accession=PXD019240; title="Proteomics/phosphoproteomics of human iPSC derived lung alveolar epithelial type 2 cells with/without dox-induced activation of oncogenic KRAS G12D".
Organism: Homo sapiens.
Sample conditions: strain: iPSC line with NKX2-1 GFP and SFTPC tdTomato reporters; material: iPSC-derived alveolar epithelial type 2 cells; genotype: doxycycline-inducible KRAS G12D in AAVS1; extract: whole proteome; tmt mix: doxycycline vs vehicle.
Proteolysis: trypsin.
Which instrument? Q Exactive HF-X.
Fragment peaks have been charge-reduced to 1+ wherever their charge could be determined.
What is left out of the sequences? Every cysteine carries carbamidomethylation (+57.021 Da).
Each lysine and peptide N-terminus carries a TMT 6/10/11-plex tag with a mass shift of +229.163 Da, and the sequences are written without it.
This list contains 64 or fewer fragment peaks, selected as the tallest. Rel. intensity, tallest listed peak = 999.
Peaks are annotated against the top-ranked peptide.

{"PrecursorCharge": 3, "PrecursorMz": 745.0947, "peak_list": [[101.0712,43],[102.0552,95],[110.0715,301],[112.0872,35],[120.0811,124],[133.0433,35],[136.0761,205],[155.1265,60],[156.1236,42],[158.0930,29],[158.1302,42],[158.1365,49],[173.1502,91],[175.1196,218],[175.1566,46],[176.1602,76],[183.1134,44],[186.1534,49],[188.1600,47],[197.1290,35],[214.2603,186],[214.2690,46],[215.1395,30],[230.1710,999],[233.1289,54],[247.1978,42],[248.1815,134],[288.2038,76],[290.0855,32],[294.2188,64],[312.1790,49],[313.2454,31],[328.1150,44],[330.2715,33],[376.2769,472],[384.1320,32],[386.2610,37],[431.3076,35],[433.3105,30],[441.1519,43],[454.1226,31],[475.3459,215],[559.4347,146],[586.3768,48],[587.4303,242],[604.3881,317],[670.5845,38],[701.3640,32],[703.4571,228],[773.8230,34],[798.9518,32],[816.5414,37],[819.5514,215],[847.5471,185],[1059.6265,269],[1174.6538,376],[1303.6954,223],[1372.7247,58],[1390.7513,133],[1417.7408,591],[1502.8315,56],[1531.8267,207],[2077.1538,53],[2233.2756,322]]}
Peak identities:
y1: 376.2769
y2: 475.3459
y3: 604.3881
y4: 703.4571
y5: 816.5414
b1: 587.4303
b1^2+: 294.2188
b3: 847.5471
b5: 1059.6265
b6: 1174.6538
b7: 1303.6954
b8: 1417.7408
y3-18: 586.3768
a1: 559.4347
a3: 819.5514
precursor: 2233.2756
internal PDD: 328.1150
immonium E: 102.0552
immonium Y: 136.0761
whole tag: 230.1710
Rank 1: KPYPDDENLVEVK
Conf.: 0.99
Molecular formula: C93[13C]12H168N19[15N]3O30
Calculated monoisotopic mass: 2232.2610 Da
Bonds covered: 10 of 12
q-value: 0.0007
Observed mass: 2232.262 Da